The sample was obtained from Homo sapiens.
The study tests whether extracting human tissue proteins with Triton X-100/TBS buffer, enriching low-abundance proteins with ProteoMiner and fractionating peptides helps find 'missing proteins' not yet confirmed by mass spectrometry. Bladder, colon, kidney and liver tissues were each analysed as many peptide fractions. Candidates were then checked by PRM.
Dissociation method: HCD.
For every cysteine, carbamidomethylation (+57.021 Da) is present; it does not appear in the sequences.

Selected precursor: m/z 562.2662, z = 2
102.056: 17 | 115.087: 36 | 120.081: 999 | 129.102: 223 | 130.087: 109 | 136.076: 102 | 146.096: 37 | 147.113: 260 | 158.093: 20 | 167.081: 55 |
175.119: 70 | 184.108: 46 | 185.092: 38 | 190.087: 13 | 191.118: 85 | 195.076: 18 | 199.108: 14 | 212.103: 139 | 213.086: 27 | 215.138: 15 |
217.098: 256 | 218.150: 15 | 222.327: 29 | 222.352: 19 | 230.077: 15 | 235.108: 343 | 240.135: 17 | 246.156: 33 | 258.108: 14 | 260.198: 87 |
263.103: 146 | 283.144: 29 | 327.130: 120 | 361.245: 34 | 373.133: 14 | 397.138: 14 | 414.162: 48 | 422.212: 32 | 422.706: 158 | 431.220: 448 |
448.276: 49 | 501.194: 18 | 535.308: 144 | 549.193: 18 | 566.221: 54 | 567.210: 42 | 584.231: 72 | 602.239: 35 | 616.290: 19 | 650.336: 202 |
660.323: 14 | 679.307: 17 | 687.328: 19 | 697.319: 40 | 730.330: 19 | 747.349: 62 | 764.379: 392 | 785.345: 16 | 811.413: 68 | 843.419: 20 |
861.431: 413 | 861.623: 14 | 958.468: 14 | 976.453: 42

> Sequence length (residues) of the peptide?
It has 10 residues.

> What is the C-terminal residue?
Lysine, written K.

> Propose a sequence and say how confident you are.
FDPNDSSTLK
Confidence: confident, 99%

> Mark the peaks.
147.113: y1 | 260.198: y2 | 361.245: y3 | 448.276: y4 | 535.308: y5 | 650.336: y6 | 764.379: y7 | 861.431: y8 | 431.220: y8++ | 976.453: y9 | 263.103: b2 | 129.102: y1-H2O | 130.087: y1-NH3 | 747.349: y7-NH3 | 843.419: y8-H2O | 422.212: y8-H2O++ | 422.706: y8-NH3++ | 235.108: a2 | 184.108: internal-PN-CO | 185.092: internal-DP-CO | 212.103: internal-PN | 213.086: internal-DP | 215.138: internal-TL | 230.077: internal-ND | 327.130: internal-DPN | 414.162: internal-PNDS | 501.194: internal-PNDSS | 602.239: internal-PNDSST | 120.081: imm. F